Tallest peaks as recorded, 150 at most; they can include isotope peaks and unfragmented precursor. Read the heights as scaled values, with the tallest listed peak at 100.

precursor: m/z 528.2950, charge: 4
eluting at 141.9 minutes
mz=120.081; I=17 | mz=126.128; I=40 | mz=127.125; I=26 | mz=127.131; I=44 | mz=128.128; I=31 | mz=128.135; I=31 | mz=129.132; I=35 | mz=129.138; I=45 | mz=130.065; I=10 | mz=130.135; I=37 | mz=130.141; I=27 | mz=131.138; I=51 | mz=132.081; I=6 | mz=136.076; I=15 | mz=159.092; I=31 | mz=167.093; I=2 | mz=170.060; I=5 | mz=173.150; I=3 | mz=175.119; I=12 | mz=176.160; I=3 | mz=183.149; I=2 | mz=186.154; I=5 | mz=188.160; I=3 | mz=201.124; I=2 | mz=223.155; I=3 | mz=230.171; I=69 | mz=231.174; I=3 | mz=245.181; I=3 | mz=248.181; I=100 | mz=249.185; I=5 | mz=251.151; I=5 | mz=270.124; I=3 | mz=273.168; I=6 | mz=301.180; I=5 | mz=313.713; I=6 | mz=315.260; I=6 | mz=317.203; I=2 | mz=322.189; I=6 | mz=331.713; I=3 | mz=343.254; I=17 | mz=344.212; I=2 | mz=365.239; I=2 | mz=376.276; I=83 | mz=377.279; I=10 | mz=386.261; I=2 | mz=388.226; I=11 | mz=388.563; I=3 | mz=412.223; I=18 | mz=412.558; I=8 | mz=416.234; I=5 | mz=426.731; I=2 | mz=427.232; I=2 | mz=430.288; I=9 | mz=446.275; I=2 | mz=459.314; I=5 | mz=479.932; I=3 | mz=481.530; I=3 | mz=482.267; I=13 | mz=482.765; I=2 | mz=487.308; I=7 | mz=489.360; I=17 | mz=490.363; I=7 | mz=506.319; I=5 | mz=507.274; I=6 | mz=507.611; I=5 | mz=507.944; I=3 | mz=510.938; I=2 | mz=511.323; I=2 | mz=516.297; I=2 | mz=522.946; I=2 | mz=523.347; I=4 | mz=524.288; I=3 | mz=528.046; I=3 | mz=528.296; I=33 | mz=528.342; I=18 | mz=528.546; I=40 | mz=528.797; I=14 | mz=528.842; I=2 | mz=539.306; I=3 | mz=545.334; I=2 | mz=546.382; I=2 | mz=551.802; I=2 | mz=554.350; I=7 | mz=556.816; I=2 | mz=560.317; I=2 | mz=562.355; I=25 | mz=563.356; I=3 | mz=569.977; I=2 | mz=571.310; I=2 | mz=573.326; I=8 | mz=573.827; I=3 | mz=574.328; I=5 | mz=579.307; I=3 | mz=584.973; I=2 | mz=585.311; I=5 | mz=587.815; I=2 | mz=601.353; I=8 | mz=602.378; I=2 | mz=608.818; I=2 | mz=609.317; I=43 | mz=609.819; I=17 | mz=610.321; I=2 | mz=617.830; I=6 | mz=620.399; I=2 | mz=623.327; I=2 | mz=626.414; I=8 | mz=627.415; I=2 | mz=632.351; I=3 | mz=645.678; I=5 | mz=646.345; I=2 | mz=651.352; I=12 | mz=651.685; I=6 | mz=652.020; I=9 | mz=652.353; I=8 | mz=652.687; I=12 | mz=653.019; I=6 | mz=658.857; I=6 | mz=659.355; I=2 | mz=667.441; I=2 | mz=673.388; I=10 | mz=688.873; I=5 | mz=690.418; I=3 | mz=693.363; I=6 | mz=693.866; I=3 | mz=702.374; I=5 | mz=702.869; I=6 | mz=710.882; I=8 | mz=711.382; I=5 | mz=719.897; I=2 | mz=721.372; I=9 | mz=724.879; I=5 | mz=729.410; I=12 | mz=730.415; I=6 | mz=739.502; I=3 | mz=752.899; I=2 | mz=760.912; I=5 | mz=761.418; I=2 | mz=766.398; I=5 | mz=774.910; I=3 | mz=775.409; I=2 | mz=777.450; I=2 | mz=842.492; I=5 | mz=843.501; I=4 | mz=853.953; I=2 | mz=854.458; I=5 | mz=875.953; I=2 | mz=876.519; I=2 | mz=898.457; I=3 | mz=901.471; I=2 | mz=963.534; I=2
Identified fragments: 376.276 -> y1; 562.355 -> y2; 690.418 -> y3; 777.450 -> y4; 876.519 -> y5; 724.879 -> y9^2+; 343.254 -> b1; 506.319 -> b2; 331.713 -> b3^2+; 963.534 -> b5; 482.267 -> b5^2+; 560.317 -> b6^2+; 617.830 -> b7^2+; 412.223 -> b7^3+; 710.882 -> b9^2+; 774.910 -> b10^2+; 545.334 -> y2-NH3; 273.168 -> y2-NH3^2+; 673.388 -> y3-NH3; 623.327 -> y8-NH3^2+; 875.953 -> y11-NH3^2+; 551.802 -> b6-NH3^2+; 609.317 -> b7-NH3^2+; 658.857 -> b8-NH3^2+; 702.374 -> b9-NH3^2+; 766.398 -> b10-NH3^2+; 315.260 -> a1; 528.296 -> parent^4+; 136.076 -> Y immonium; 159.092 -> W immonium; 230.171 -> intact tag; 126.128 -> reporter ion; 127.125 -> reporter ion; 127.131 -> reporter ion; 128.128 -> reporter ion; 128.135 -> reporter ion; 129.132 -> reporter ion; 129.138 -> reporter ion; 130.135 -> reporter ion; 130.141 -> reporter ion; 131.138 -> reporter ion; 231.174 -> intact tag M+1; 377.279 -> y1 M+1; 412.558 -> b7^3+ M+1; 482.765 -> b5^2+ M+1; 528.546 -> parent^4+ M+1; 528.797 -> parent^4+ M+2; 563.356 -> y2 M+1; 609.819 -> b7-NH3^2+ M+1; 610.321 -> b7-NH3^2+ M+2; 659.355 -> b8-NH3^2+ M+1; 711.382 -> b9^2+ M+1; 775.409 -> b10^2+ M+1
Possible peptides:
* (+229.16)-LYRWDRDVSQWK(+229.16) | confident, 99%
Modifications: a TMT 6/10/11-plex tag on the N-terminus and a TMT 6/10/11-plex tag on K12 | Calculated mass: 2109.1525 Da | Backbone bonds with an ion: 10 of 11 | Order not fixed by the main ion series: W4-D5

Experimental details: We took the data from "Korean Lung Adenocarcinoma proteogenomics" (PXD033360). Sample: Homo sapiens. Sample details: material: lung tissue; clinical group: never-smoker lung adenocarcinoma without EGFR or ALK alteration; extract: tryptic peptides, high-pH reversed-phase fraction, global proteome; fraction: 22. Proteolytic enzyme: trypsin. MS2 spectra: HCD, acquired on Q Exactive.